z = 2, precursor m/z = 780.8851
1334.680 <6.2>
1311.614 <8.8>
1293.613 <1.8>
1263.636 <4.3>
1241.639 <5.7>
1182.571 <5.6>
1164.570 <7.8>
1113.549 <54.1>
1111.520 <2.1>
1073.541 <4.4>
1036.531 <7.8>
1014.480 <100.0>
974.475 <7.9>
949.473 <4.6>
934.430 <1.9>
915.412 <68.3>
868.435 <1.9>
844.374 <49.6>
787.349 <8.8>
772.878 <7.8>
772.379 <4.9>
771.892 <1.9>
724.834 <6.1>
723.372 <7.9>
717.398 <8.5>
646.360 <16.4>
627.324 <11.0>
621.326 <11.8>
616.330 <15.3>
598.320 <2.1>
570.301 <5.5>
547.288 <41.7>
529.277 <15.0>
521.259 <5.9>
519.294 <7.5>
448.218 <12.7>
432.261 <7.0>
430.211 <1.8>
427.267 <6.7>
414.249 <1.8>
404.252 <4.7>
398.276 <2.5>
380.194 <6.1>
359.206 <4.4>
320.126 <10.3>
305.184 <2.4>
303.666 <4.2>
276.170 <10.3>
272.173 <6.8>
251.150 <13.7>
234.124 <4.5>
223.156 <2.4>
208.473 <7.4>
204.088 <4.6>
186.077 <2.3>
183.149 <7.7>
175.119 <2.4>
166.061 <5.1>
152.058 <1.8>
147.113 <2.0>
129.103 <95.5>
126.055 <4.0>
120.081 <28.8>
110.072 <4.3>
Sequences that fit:
#1 DGFKVVAGC(cam)GPNSPR [almost certain]
Calculated monoisotopic mass: 1559.7515 Da
Precursor error: +2.7 ppm
Backbone bonds with an ion: 12 of 14
Precursor neutral mass: 1559.756 Da
Explained peaks:
y10	1014.48
y9	915.41
y11	1113.55
y8	844.37
b5	547.29
Imm-F	120.08
b6	646.36
b5-H2O	529.28
b4	448.22
y12^2+	621.33
y6	627.32
int(FK)	276.17
b3	320.13
y7	787.35
b7	717.40
y14^2+	723.37
p-NH3^2+ iso1	772.88
a5	519.29
int(GFKV)	432.26
y2	272.17
y12	1241.64
y5	570.30
p-NH3^2+	772.38
y3	359.21
int(KVVA)	398.28
y1	175.12
b4-H2O	430.21
Probably co-isolated: NKLAPSAAQTGTQVTEQPDGSLK, 3+, precursor 781.08. Ions: y1 147.11, y4 404.25, b4 427.27, y6 616.33, y9 974.48

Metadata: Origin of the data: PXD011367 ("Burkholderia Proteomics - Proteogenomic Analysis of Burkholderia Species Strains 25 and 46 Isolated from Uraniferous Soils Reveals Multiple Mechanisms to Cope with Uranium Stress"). The sample analysed here came from Burkholderia sp. H5.7(2011). The sample: strain: SRS-46; genome: SAMN08567954; material: cells; treatment: uranyl nitrate; dose: 1000 µM uranium; time: 1 day; medium: 4 M medium with 0.04% yeast extract. Cleavage enzyme: trypsin. The instrument used was Q Exactive.